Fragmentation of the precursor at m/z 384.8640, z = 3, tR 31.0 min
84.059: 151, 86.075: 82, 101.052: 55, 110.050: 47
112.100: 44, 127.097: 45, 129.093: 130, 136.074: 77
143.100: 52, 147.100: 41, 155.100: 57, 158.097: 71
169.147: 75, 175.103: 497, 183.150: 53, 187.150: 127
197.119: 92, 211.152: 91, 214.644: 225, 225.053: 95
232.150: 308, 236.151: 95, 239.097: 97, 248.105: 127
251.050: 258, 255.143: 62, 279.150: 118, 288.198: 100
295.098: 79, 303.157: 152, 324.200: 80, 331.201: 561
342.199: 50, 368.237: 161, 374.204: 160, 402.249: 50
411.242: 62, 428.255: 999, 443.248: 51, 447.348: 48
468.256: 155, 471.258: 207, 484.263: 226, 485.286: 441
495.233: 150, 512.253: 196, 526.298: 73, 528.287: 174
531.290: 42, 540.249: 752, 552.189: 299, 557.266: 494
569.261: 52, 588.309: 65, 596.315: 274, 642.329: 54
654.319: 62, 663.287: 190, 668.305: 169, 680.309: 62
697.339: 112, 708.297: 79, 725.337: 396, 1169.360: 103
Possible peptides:
- [Carbamidomethyl]-GPRGDQGPVGR 0.30
What each peak is: 428.255 is y4, 485.286 is y5 +G, 471.258 is y9++, 540.249 is b5, 668.305 is b6 +Q, 725.337 is b7 +G, 411.242 is y4-NH3, 468.256 is y5-NH3, 596.315 is y6-NH3, 708.297 is b7-NH3, 697.339 is a7

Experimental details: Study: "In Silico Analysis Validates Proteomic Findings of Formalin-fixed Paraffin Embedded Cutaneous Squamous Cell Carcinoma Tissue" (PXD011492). Organism(s): Homo sapiens. Sample conditions: material: skin tissue, formalin-fixed paraffin-embedded, laser-capture microdissected; clinical group: cutaneous squamous cell carcinoma tumor. The digest was prepared with trypsin. The spectra were recorded on LTQ Orbitrap.